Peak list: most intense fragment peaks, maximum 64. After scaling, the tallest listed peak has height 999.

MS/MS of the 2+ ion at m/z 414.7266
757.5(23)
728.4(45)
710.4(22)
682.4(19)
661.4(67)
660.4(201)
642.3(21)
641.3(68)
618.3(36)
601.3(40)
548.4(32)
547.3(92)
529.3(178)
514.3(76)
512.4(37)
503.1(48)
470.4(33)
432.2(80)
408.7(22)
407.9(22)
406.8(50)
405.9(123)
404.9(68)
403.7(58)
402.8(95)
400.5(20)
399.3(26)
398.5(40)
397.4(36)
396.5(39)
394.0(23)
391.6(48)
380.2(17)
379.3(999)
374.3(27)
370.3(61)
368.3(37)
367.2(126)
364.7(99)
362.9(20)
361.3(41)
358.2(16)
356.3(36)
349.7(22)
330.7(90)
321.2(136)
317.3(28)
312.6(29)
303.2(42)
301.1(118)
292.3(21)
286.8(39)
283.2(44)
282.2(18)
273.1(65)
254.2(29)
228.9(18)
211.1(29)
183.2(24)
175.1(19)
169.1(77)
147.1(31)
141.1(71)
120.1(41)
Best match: APIDDAVK, probability 0.99
Calculated mass: 827.4389 Da; Mass error: -0.3 ppm; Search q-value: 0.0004; Protein: Uncharacterized protein (Tb08.28L1.130, Q57YZ6); Taxon: Trypanosoma brucei
Identified fragments:
a2 141.1
y1 147.1
b2 169.1
a3 254.2
b3 282.2
y3 317.3
y6++ 330.7
y7++ 379.3
parent-H2O++ 405.9
y4 432.2
y5-H2O 529.3
y5 547.3
y5 iso1 548.4
y6 660.4
y6 iso1 661.4
b7 682.4
y7 757.5

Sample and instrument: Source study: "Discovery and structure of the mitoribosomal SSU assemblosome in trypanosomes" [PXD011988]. The sample was prepared from Trypanosoma brucei brucei TREU927. Sample details: strain: TREU927; material: affinity-purified mitoribosomal small subunit assembly intermediate. The protease used was trypsin. The instrument was LTQ Orbitrap Elite. The fragment scans are low resolution (about ±0.5 m/z).